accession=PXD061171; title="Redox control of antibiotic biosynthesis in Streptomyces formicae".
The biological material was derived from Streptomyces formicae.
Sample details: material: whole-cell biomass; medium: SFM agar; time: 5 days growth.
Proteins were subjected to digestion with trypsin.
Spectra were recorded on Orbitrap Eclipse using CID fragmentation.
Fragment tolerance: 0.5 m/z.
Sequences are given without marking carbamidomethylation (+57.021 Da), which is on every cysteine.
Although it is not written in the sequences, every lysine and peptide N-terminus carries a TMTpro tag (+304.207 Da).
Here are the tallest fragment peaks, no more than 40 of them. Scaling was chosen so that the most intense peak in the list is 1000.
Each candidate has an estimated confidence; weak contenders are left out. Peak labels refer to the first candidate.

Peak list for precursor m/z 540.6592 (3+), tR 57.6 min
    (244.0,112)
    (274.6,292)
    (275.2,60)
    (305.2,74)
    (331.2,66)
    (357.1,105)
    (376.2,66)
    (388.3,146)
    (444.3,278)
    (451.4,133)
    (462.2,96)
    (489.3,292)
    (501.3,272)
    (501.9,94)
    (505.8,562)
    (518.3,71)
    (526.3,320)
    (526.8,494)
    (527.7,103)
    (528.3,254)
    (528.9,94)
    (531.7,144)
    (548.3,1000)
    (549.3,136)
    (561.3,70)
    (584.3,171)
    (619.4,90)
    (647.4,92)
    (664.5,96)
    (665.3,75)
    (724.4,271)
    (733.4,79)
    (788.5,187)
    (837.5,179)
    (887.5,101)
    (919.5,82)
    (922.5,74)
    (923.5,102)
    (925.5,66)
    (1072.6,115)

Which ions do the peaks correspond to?
ion	m/z
y2(2+)	274.6
b1	376.2
b6(2+)	444.3
y1	451.4
b2	489.3
b7(2+)	501.3
y2	548.3
y2+i	549.3
y3	619.4
y4	733.4
b5	788.5
b6	887.5
b8	1072.6

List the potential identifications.
ALPSDVNAPK, 99%